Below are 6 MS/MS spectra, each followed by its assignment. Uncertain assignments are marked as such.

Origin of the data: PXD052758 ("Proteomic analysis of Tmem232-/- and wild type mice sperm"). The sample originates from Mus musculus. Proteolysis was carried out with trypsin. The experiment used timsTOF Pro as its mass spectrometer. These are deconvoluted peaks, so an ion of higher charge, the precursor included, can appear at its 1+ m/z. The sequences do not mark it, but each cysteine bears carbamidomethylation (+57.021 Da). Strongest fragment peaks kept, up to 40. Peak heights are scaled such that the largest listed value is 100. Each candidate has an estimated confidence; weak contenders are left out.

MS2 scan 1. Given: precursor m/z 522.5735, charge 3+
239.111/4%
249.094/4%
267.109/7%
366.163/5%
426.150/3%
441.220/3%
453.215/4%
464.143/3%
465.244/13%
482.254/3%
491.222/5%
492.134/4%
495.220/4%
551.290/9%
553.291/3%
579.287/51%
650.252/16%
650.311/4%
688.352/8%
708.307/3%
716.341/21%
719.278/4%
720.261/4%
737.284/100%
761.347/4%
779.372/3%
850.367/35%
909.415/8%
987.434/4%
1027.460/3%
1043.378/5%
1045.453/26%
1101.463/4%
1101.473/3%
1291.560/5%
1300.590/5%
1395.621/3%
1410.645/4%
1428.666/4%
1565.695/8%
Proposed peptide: HEVVNHLSCDEAR (confident)
Protein match: Sperm acrosome-associated protein 9 (Spaca9, Q7TPM5)
Species: Mus musculus
Neutral mass: 1564.699 Da
What each peak is: a2 at 239.111, b2-H2O at 249.094, b2 at 267.109, b4 at 465.244, a5 at 551.290, b5 at 579.287, y5 at 650.252, y11(2+) at 650.311, a6 at 688.352, b6 at 716.341, y6-H2O at 719.278, y6-NH3 at 720.261, y6 at 737.284, y7 at 850.367, y8 at 987.434, y9 at 1101.473, y12-H2O at 1410.645, y12 at 1428.666

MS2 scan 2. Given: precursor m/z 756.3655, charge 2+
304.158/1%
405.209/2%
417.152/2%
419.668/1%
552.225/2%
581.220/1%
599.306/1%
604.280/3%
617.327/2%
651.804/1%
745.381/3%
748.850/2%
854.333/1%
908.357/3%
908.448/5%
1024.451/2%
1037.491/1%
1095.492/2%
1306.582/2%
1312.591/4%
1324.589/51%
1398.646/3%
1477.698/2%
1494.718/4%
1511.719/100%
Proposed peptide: no peptide assigned
Neutral mass: 1510.716 Da

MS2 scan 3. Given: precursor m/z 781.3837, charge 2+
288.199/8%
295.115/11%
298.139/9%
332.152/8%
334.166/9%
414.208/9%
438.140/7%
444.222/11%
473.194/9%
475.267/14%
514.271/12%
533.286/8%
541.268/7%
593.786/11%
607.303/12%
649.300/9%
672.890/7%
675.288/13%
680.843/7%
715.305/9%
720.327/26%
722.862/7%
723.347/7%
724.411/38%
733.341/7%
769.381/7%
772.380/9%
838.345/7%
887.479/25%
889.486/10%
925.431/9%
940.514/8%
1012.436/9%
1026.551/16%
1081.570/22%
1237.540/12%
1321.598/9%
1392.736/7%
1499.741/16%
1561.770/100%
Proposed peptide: TTFMGHYLHEVAR (possible)
Neutral mass: 1560.753 Da
What each peak is: int. FMGH at 473.194, b6 at 675.288, y6 at 724.411, parent-H2O(2+) at 772.380, b7 at 838.345, y7 at 887.479, y9 at 1081.570, parent at 1561.770

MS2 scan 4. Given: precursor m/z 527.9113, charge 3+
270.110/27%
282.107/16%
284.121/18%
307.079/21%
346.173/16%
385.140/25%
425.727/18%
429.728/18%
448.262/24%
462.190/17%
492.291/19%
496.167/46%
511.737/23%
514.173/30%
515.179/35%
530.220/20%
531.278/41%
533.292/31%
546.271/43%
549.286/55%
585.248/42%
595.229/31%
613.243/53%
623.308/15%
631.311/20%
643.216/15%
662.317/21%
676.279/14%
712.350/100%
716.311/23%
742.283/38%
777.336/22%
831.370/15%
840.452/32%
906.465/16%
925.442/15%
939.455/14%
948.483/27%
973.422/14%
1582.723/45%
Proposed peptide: GT[Dehydrated]EDEVEKYSESVK (unlikely); GTED[Dehydrated]EVEKYSESVK (unlikely); GTEDE[Dehydrated]VEKYSESVK (unlikely); GTE[Dehydrated]DEVEKYSESVK (unlikely)
Too few site-determining ions to place the modification firmly.
Protein match: Tropomyosin beta chain (Tpm2, P58774)
Species: Mus musculus
Neutral mass: 1580.712 Da
What each peak is (first sequence): b3 at 270.110, b4 at 385.140, b5-H2O at 496.167, b5 at 514.173, y5-H2O at 531.278, y5 at 549.286, a6 at 585.248, b6-H2O at 595.229, b6 at 613.243, y6 at 712.350, b7 at 742.283, y7 at 840.452

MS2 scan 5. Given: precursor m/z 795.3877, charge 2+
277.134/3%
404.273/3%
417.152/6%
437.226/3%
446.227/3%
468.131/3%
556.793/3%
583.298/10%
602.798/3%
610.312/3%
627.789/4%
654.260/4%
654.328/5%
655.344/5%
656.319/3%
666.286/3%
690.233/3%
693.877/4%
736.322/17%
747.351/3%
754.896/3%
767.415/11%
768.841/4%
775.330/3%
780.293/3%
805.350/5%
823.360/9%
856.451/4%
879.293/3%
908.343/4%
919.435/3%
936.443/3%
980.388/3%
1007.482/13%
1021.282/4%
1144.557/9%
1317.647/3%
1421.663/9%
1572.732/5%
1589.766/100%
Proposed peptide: LGFQHALSPSASSCK (probable)
Protein match: A-kinase anchor protein 4 (Akap4, Q60662)
Species: Mus musculus
Neutral mass: 1588.761 Da
What each peak is: b5 at 583.298, y12-H2O(2+) at 627.789, b6 at 654.328, y7 at 736.322, b7 at 767.415, y8-H2O at 805.350, y8 at 823.360, y9-NH3 at 919.435, y9 at 936.443, y10 at 1007.482, y11 at 1144.557, parent at 1589.766

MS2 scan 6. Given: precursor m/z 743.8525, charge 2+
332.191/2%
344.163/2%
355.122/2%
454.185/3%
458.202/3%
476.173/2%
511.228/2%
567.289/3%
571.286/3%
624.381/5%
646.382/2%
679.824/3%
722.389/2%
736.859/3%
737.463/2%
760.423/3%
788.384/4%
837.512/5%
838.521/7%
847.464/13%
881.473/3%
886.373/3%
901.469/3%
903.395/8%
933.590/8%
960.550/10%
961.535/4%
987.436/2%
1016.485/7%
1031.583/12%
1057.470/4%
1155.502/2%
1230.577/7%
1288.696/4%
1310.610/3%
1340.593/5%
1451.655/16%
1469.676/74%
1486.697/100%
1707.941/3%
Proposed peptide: QQDVLCFLEANK plus a sodium ion in place of a proton (+21.982 Da), site not determined (possible)
Neutral mass: 1485.690 Da
What each peak is: y3 at 332.191, a3 at 344.163, b3-NH3 at 355.122, b4-NH3 at 454.185, y11(2+) at 679.824, y7-NH3 at 886.373, y7 at 903.395, y8 at 1016.485, b9 at 1155.502, y10 at 1230.577, b11 at 1340.593, parent at 1486.697